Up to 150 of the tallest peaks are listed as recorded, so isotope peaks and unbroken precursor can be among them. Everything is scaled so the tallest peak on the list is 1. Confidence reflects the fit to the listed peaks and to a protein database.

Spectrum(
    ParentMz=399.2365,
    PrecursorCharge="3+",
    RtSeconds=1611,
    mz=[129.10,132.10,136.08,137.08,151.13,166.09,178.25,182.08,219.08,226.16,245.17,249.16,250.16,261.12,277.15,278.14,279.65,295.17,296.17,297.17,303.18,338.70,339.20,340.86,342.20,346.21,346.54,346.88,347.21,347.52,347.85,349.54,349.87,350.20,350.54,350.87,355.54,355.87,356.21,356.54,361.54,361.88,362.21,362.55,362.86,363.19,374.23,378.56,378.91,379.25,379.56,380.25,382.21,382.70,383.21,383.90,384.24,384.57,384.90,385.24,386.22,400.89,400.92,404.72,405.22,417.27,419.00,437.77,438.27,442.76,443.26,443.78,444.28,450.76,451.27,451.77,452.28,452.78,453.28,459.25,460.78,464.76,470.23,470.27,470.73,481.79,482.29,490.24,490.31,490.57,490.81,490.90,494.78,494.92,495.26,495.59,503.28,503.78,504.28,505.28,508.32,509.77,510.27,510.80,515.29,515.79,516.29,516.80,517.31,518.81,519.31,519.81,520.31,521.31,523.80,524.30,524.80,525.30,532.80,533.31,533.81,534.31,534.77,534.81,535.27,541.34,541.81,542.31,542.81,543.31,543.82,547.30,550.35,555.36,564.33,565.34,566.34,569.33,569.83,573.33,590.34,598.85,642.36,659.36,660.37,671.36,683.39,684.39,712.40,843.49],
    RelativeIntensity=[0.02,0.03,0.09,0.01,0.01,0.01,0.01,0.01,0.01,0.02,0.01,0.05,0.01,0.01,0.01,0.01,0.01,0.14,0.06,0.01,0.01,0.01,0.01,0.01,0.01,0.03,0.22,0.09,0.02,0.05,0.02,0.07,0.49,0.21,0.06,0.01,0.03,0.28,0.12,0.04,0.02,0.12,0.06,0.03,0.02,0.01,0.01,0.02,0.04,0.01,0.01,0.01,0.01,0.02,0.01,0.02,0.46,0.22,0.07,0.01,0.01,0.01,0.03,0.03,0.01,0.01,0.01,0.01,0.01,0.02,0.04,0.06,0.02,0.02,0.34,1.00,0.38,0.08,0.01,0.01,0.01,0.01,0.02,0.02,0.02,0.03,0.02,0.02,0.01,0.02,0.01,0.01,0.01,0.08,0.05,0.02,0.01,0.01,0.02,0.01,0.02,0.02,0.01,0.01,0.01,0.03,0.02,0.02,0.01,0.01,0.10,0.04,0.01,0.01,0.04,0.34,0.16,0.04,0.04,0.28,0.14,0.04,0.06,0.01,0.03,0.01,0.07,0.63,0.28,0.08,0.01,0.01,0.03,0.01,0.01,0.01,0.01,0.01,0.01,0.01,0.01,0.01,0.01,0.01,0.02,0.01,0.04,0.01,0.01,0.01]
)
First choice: RRYLSPKYI (confidence 0.90)
Formula: C56H90N16O13
Error: +0.3 ppm
Share of listed intensity explained: 10%
Cleavages seen: 3 of 8
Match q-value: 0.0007
From protein: Eukaryotic initiation factor 4A-I (EIF4A1, P60842)
Location: 168-176
Interpreted peaks: y(1) 132.10, immonium Y 136.08, immonium Y 13C 137.08, y(2)-H2O 277.15, y(2) 295.17, y(2) 13C 296.17, y(2) 13C2 297.17, b(5)++ 338.70, b(5)++ 13C 339.20, b(7)-NH3++ 442.76, b(7)++ 451.27, b(3)-NH3 459.25, b(8)-H2O++ 523.80, b(8)++ 532.80, b(5)-NH3 659.36

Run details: The biological material was derived from Homo sapiens. The sample: material: CD34-enriched hematopoietic progenitor cells from mobilized blood; clinical group: benign (no hematological malignancy); extract: HLA class I peptides (W6/32 immunoaffinity); method: nano-LC-MS/MS, Orbitrap Fusion Lumos, CID, positive. Keep in mind that nobody digested this sample with a protease before measuring it. Which fragmentation method? CID.